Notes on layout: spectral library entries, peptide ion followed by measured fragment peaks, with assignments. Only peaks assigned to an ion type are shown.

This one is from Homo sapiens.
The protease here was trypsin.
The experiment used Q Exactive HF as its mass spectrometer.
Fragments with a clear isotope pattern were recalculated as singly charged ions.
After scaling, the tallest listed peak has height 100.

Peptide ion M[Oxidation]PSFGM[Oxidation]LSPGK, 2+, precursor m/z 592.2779
147.112	21	y1
181.097	39	b2-CH4SO
186.122	11	y2-H2O
204.134	19	y2
242.147	9	y5-H2O^2
245.095	27	b2
283.176	13	y3-H2O
301.186	100	y3
388.216	22	y4
560.276	20	p-CH4SO^2
705.349	16	y7
939.444	26	y9
Certainty: 99%

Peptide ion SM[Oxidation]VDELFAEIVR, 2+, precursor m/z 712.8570
171.076	29	b2-CH4SO
175.119	42	y1
235.073	97	b2
516.311	27	y4
734.413	66	y6
847.490	54	y7
976.533	37	y8
1091.564	100	y9
1190.635	92	y10
Certainty: 99%

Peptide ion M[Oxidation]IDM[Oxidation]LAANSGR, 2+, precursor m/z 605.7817
175.119	18	y1
197.129	6	b2-CH4SO
233.132	86	a2
261.127	16	b2
263.070	12	int(DM[Oxidation])
302.144	5	y3-NH3
312.156	12	b3-CH4SO
319.173	9	y3
358.145	5	b3-H2O
376.153	21	b3
433.214	14	y4
459.188	5	b4-CH4SO
504.251	51	y5
523.188	8	b4
575.289	84	y6
688.377	42	y7
771.412	40	y8-CH4SO
835.409	11	y8
886.439	100	y9-CH4SO
950.440	24	y9
Certainty: 99%

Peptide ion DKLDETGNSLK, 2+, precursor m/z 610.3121
147.113	18	y1
202.081	4	int(NS)
226.118	60	b2-H2O
227.101	7	b2-NH3
244.129	34	b2
260.197	10	y2
329.217	4	a3
339.201	29	b3-H2O
347.228	13	y3
357.216	24	b3
360.151	5	int(TGNS)
461.273	4	y4
472.239	8	b4
518.290	15	y5
552.798	5	y10^2
619.341	30	y6
730.369	9	y7-H2O
748.383	30	y7
846.384	5	y8-NH3
863.410	100	y8
959.460	4	y9-NH3
960.434	7	b9
976.495	83	y9
Certainty: 99%